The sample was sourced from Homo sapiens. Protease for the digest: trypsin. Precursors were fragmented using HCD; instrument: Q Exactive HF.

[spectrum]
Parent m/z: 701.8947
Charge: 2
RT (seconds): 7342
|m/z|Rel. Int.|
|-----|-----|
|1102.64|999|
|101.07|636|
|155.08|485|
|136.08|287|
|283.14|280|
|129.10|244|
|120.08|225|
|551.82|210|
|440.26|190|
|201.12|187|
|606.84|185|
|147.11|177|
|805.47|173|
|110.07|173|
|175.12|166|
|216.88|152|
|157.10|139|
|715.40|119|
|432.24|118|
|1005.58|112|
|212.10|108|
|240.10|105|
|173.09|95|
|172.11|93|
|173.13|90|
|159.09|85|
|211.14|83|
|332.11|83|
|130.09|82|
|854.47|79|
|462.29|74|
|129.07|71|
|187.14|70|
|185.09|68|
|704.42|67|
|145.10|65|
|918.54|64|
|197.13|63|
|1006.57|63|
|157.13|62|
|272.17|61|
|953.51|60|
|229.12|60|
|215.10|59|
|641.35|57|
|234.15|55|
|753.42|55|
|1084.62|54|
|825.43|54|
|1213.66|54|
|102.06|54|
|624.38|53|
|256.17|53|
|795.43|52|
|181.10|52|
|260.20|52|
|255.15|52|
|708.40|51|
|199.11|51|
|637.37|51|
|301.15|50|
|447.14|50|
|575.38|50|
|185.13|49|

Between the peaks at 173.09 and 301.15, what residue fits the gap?
Delta = 128.06; match: glutamine (Q) (residue mass 128.06).

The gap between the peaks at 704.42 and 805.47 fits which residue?
For a gap of 101.05, the match is threonine (T), with residue mass 101.05.

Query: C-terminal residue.
Lysine (K).

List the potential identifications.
{"ATQPSLTELTTLK": "firm, 99%"}

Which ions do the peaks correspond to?
y10+	1102.64
immonium Q	101.07
b2-H2O+	155.08
b3-H2O+	283.14
y1-H2O+	129.10
y10++	551.82
internal SL	201.12
y11-H2O++	606.84
y1+	147.11
y7+	805.47
internal PS-CO	157.10
y9+	1005.58
b2+	173.09
internal SL-CO	173.13
y1-NH3+	130.09
y4+	462.29
internal PS	185.09
y6+	704.42
a2+	145.10
internal PSLTEL	641.35
y10-H2O+	1084.62
y11-NH3+	1213.66
immonium E	102.06
y2+	260.20
b3+	301.15
y5+	575.38

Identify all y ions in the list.
y1, y2, y4, y5, y6, y7, y9 and y10.

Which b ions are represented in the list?
b2 and b3.

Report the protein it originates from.
Disks large-associated protein 1 (DLGAP1, O14490), residues 379 to 391.

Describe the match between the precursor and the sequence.
The m/z calculates to 701.8930, so the error is +2.4 ppm.